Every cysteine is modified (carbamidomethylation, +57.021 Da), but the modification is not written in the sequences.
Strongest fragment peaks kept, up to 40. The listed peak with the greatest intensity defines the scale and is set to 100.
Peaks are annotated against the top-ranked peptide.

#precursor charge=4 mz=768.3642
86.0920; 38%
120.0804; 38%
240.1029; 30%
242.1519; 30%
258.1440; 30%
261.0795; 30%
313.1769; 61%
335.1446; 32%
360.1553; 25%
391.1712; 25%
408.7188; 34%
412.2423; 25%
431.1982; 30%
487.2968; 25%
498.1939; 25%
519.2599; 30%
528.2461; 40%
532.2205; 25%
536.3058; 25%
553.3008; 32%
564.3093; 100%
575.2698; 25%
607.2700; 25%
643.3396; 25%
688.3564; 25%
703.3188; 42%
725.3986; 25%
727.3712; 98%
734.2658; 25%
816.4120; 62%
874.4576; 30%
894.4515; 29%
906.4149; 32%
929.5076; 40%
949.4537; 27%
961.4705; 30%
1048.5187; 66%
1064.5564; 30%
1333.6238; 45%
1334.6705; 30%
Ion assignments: 564.31 y(6), 727.37 y(7) +Y, 961.47 y(9) +SF, 1048.52 y(10) +S, 575.27 y(11)^2 +T, 1333.62 y(13) +PS, 242.15 b(2) +LQ, 703.32 b(6), 816.41 b(7) +I, 929.51 b(8) +I, 120.08 immonium F
Sequence: LQAVMCIISTIMESCPSTSSFYSSATAK (confidence 0.90)
Mods: only the fixed ones; Chemical formula: C130H212N32O45S4; Error: +3.6 ppm; Matched intensity: 40%; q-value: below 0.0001; Protein match: E3 ubiquitin-protein ligase HUWE1 (HUWE1, Q7Z6Z7); Position in protein: 2176-2203; Taxon: Homo sapiens; Residues whose order the peaks leave open: L1-Q2, A3-C6, S9-C15, P16-S17, S20-F21, S23-K28

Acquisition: Biological source: Homo sapiens. Digest: trypsin. Measured on TripleTOF 5600.